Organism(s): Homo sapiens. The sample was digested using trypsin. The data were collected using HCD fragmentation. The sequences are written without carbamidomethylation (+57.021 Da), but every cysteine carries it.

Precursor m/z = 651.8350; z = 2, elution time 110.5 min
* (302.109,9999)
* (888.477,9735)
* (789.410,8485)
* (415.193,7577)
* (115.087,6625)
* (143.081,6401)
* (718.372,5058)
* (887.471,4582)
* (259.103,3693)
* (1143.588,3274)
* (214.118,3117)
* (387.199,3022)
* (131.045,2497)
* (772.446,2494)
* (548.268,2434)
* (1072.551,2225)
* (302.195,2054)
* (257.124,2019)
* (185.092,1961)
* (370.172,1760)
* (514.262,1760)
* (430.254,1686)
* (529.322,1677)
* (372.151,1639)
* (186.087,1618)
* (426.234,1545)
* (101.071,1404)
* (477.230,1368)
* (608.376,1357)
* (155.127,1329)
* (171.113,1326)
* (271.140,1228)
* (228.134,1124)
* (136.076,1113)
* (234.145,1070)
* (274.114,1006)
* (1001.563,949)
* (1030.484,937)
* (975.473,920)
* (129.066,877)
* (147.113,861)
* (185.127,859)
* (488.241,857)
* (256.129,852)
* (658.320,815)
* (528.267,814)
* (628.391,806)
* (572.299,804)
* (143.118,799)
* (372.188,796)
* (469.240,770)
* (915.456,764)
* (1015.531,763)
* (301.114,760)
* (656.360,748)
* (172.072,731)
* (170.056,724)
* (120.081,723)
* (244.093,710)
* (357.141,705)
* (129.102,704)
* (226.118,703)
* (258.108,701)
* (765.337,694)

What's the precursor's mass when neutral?
It is 1301.655 Da, since (m/z − 1.00728) × 2 gives that value.

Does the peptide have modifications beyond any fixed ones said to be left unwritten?
Yes, it is modified: carbamylation on the N-terminus.

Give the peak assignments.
{"b3": 302.109, "y9": 888.477, "y8": 789.410, "b4": 415.193, "y7": 718.372, "a4": 387.199, "b1": 131.045, "y5": 548.268, "b5": 514.262, "internal AN": 186.087, "internal AG-CO": 101.071, "y4": 477.230, "internal VA": 171.113, "internal NI": 228.134, "y2": 234.145, "a3": 274.114, "y10": 1001.563, "internal AG": 129.066, "y1": 147.113, "internal IA": 185.127, "internal VA-CO": 143.118, "internal GN": 172.072, "b2-H2O": 170.056, "internal NE": 244.093, "y1-H2O": 129.102}

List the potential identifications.
1. [+43.0058]-SGNIVAGIANESK [secure]

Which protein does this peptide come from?
GMP synthase [glutamine-hydrolyzing] (GMPS, P49915), residues 170 to 182.